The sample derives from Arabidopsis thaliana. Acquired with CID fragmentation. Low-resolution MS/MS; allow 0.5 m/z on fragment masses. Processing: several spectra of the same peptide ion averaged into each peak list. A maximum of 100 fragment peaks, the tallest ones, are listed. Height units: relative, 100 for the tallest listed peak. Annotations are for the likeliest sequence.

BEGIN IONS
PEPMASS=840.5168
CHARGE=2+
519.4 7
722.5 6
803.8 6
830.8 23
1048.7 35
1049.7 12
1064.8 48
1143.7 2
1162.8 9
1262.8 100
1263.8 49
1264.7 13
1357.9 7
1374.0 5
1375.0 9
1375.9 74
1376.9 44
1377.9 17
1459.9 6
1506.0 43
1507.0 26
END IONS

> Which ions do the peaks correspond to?
519.4,b_2
1048.7,y_6
1049.7,y_6 13C
1064.8,b_4
1262.8,y_8
1263.8,y_8 13C
1374.0,b_7-NH3
1506.0,b_8
1507.0,b_8 13C

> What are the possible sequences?
1. [iTRAQ8plex]-ITIK[iTRAQ8plex]PQTDR | 99%

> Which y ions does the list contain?
y6 and y8.